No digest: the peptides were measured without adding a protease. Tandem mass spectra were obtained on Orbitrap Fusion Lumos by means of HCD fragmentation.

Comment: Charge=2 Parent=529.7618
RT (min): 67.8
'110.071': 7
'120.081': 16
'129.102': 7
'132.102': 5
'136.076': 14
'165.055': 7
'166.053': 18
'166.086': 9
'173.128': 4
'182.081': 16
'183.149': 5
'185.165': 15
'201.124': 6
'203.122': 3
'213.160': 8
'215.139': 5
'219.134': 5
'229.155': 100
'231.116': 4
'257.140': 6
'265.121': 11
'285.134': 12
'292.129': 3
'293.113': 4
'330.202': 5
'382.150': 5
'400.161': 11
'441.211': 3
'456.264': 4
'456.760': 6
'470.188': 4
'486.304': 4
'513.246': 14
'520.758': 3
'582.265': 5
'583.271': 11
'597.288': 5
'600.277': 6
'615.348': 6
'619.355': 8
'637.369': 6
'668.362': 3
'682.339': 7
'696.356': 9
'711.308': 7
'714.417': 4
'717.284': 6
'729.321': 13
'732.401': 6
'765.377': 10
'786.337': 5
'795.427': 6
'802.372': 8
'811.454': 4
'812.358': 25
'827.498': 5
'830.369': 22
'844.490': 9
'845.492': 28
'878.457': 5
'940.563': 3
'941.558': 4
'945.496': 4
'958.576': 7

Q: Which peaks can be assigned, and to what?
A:
y1	132.102
y2	229.155
y3	330.202
b2	285.134
b3	400.161
b4	513.246
b5	600.277
b6	729.321
b7	830.369
b3-H2O	382.150
b5-H2O	582.265
b6-H2O	711.308
b7-H2O	812.358
a2	257.140
a7	802.372
precursor-H2O(2+)	520.758
IS-CO internal	173.128
IS internal	201.124
Imm-H	110.071
Imm-F	120.081

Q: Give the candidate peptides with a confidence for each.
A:
1) HFDISETPI [0.99]

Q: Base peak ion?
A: The peak at m/z 229.155 is assigned to y2, which represents the last 2 residues (PI), charge 1+.

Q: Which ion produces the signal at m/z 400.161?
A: The identity of the m/z 400.161 peak is b3: the first 3 residues (HFD), charge 1+.